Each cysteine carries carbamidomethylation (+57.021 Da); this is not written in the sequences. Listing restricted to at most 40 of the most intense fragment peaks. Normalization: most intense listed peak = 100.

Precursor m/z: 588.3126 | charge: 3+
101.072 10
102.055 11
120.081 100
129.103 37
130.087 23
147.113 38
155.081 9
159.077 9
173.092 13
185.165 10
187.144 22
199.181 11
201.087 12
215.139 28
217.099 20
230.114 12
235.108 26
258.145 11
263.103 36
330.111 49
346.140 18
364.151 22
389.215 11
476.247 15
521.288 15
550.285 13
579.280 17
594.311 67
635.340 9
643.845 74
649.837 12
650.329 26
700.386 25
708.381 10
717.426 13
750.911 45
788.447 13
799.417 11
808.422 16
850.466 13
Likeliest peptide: FDTLVGERGAQLSGGQK
Confidence: 90%
Monoisotopic mass: 1761.9010 Da
Error: +8.5 ppm
Backbone bonds with an ion: 8 of 16
Residues the ladder does not order: G6-L12, G14-Q16
Fragment assignments: Q immonium 101.07 | E immonium 102.06 | F immonium 120.08 | y1-H2O+ 129.10 | y1-NH3+ 130.09 | y1+ 147.11 | int. TL-CO 187.14 | int. TL 215.14 | y5-NH3++ 230.11 | a2+ 235.11 | y2-NH3+ 258.15 | b2+ 263.10 | b3-H2O+ 346.14 | b3+ 364.15 | y4+ 389.22 | y5+ 476.25 | b11-NH3++ 579.28 | y12++ 594.31 | b12-H2O++ 635.34 | y13++ 643.85 | y14++ 700.39 | y15++ 750.91 | y16-H2O++ 799.42 | y16++ 808.42

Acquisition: Species of origin: Homo sapiens. Enzyme used for proteolysis: trypsin. Precursor fragmentation: HCD.